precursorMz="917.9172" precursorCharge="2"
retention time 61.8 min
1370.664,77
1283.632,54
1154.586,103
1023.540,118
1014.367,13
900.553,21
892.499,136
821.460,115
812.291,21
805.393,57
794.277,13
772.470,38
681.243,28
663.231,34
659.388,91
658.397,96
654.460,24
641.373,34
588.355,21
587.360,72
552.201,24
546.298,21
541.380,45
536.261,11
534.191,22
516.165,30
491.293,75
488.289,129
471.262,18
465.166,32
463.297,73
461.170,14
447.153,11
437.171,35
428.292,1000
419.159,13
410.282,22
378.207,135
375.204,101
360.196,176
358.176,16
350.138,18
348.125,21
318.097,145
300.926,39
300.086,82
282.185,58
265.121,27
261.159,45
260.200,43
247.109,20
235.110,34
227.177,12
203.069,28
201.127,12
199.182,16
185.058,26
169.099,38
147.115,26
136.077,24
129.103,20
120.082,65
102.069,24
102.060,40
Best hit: DSDFSEMMAYAVLNGGK
Confidence in the match: secure, 99%
Calculated mass: 1833.7913 Da; Matched intensity: 46%; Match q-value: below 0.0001; Organism: Leuconostoc gelidum; Residues whose order the peaks leave open: D1-S2
Ions assigned: 318.10 b3 | 892.50 y9 | 488.29 y5 | 1023.54 y10 | 821.46 y8 | 1154.59 y11 | 375.20 y4 | 658.40 y7 | 300.09 b3-H2O | 1370.66 y13 | 587.36 y6 | 120.08 imm(F) | 1283.63 y12 | 261.16 y3 | 437.17 a4 | 235.11 internal FS | 663.23 b6-H2O | 641.37 y7-NH3 | 465.17 b4 | 203.07 b2 | 681.24 b6 | 147.12 y1 | 185.06 b2-H2O | 136.08 imm(Y) | 552.20 b5 | 534.19 b5-H2O | 812.29 b7 | 348.13 internal SEM | 129.10 y1-H2O | 471.26 y5-NH3 | 350.14 internal SDF | 358.18 y4-NH3 | 1014.37 b9 | 794.28 b7-H2O | 447.15 b4-H2O

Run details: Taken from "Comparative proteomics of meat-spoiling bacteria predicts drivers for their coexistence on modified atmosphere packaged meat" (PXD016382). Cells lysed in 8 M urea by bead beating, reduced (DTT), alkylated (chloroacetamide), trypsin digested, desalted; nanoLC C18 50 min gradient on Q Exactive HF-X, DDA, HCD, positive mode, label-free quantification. Experimental condition: material: bacterial cells; medium: meat simulation medium; time: exponential growth phase. enzyme=trypsin. The fragmentation method was HCD, and the measurements were made on Q Exactive HF-X.